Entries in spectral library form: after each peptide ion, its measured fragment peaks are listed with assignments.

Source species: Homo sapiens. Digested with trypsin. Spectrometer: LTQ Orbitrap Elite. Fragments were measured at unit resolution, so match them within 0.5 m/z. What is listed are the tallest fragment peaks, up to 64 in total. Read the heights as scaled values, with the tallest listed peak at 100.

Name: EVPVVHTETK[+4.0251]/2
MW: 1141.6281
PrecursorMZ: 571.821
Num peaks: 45
183.2 1
201.0 2
211.0 1
229.0 1
252.2 2 y2
355.1 3
357.2 3
358.2 1
398.1 3
407.0 1
422.0 2
440.2 3
449.0 4
457.8 81 y8++
468.2 4
507.3 7
527.3 5
539.8 12
545.3 4
550.4 4
554.2 24
559.4 4
562.2 34
563.0 100 precursor-H2O++
619.4 3 y5
638.4 2
656.3 9
657.3 2
658.4 2
663.4 1
671.0 3
718.5 5 y6
726.1 2
727.3 2
741.2 1
747.3 6
769.4 1
808.3 1
826.4 2
873.4 1
874.5 1
891.5 2
893.7 2
914.5 10 y8
915.5 3 y8 isotope
Est. probability: 99%